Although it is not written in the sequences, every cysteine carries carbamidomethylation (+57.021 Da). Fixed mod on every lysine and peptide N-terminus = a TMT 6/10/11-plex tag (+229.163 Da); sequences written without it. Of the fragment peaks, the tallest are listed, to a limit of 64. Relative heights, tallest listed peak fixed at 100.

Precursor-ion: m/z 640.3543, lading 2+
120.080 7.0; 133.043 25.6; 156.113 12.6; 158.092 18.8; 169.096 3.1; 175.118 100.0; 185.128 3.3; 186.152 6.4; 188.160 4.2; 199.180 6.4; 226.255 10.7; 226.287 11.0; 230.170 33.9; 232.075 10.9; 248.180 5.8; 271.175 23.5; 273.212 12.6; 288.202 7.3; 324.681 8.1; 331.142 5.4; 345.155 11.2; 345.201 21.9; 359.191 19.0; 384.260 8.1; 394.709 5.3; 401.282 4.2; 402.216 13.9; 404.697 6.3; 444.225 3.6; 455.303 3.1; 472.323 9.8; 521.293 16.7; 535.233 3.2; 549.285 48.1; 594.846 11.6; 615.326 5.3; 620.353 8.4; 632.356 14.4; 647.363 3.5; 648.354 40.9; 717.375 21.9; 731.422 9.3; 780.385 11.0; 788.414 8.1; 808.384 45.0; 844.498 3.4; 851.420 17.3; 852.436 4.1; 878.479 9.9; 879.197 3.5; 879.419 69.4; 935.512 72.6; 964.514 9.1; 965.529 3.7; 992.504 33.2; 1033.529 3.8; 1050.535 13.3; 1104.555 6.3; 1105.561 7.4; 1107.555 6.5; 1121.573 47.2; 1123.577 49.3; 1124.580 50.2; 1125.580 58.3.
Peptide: DGFVCALLR
Assignment confidence: confident
Modified residues: only the fixed ones; Chemical formula: C54[13C]4H95N14[15N]O15S; Error: -1.3 ppm; Matched intensity: 60%; From protein: Protein THEM6 (THEM6, Q8WUY1); Residues: 142-150; Species: Homo sapiens; Precursor neutral mass: 1278.694 Da; Order not fixed by the main ion series: none
Assignments:
120.080 7.0 "imm F"; 133.043 25.6 "imm C(cam)"; 156.113 12.6 "none"; 158.092 18.8 "y1-NH3"; 169.096 3.1 "none"; 175.118 100.0 "y1"; 185.128 3.3 "int(AL)"; 186.152 6.4 "none"; 188.160 4.2 "none"; 199.180 6.4 "none"; 226.255 10.7 "none"; 226.287 11.0 "none"; 230.170 33.9 "whole tag"; 232.075 10.9 "int(CA)"; 248.180 5.8 "none"; 271.175 23.5 "y2-NH3"; 273.212 12.6 "none"; 288.202 7.3 "y2"; 324.681 8.1 "none"; 331.142 5.4 "int(VCA)"; 345.155 11.2 "int(CAL)"; 345.201 21.9 "none"; 359.191 19.0 "none"; 384.260 8.1 "y3-NH3"; 394.709 5.3 "none"; 401.282 4.2 "y3"; 402.216 13.9 "b2"; 404.697 6.3 "none"; 444.225 3.6 "int(VCAL)"; 455.303 3.1 "none"; 472.323 9.8 "y4"; 521.293 16.7 "a3"; 535.233 3.2 "none"; 549.285 48.1 "b3"; 594.846 11.6 "none"; 615.326 5.3 "y5-NH3"; 620.353 8.4 "none"; 632.356 14.4 "y5"; 647.363 3.5 "none"; 648.354 40.9 "b4"; 717.375 21.9 "none"; 731.422 9.3 "y6"; 780.385 11.0 "a5"; 788.414 8.1 "none"; 808.384 45.0 "b5"; 844.498 3.4 "none"; 851.420 17.3 "a6"; 852.436 4.1 "none"; 878.479 9.9 "none"; 879.197 3.5 "none"; 879.419 69.4 "b6"; 935.512 72.6 "y8"; 964.514 9.1 "a7"; 965.529 3.7 "none"; 992.504 33.2 "b7"; 1033.529 3.8 "none"; 1050.535 13.3 "none"; 1104.555 6.3 "none"; 1105.561 7.4 "none"; 1107.555 6.5 "none"; 1121.573 47.2 "none"; 1123.577 49.3 "none"; 1124.580 50.2 "none"; 1125.580 58.3 "none".

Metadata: Species: Homo sapiens. Recorded for this sample: strain: SaOS-2; material: osteosarcoma cells; tmt mix: MST4 overexpression and empty vector control, three replicates each. Proteolytic enzyme: trypsin. Tandem mass spectra were obtained on Orbitrap Fusion by means of HCD fragmentation.